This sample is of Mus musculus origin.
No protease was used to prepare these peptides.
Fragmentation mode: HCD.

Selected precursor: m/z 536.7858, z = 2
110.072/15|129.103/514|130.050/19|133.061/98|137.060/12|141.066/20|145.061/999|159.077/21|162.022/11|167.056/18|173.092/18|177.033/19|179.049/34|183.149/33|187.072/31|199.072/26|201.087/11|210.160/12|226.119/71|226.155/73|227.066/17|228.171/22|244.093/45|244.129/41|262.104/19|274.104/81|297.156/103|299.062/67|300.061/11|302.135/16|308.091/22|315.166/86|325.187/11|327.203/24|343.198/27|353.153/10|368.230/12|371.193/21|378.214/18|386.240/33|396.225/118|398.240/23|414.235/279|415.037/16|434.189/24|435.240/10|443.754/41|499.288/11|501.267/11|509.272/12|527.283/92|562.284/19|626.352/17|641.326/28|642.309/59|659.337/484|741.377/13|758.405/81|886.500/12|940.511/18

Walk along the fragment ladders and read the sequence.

The precursor appears at m/z 536.7858 with charge 2+; its neutral mass is 1071.557 Da.

y ladder, starting at 19.018 for water plus a proton, read from the C-terminus:
y1 133.061: +114.043 = N
y2 262.104: +129.043 = E
y4 434.189: +172.085 = maybe A + T; order not shown
y5 562.284: +128.095 = K
y6 659.337: +97.053 = P
y7 758.405: +99.068 = V
y8 886.500: +128.095 = K
Intact peptide (MH+) less the final y ion: 186.06 = maybe W, or A + D, or E + G; order not shown

b series | from N-terminus | start H+ (1.007):
b 187.072: +186.065 = maybe W, or A + D, or E + G; order not shown
b 315.166: +128.094 = K
b 414.235: +99.069 = V
b 940.511: +526.276 = a gap, not read here
From the last b ion to the whole peptide (MH+ - H2O): 114.04 = N

So far the sequence reads <gap 186.065>KVPK<gap 172.085>EN, with masses in place of the unread parts.

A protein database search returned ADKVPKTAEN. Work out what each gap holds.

186.065: AD, 186.064 by calculation
172.085: TA, 172.085 by calculation
Its calculated mass is 1071.556 Da, and the precursor gives 1071.557.

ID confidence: firm, 99%
Fragment ions:
133.061	y1
159.077	a2
187.072	b2
244.093	y2-18
262.104	y2
297.156	b3-18
302.135	int. TAE
315.166	b3
327.203	int. PKT
343.198	int. DKV
371.193	y7-17^2+
386.240	a4
396.225	b4-18
398.240	int. PKTA
414.235	b4
434.189	y4
435.240	y8-17^2+
443.754	y8^2+
501.267	y9^2+
527.283	int. PKTAE
562.284	y5
641.326	y6-18
642.309	y6-17
659.337	y6
741.377	y7-17
758.405	y7
886.500	y8
940.511	b9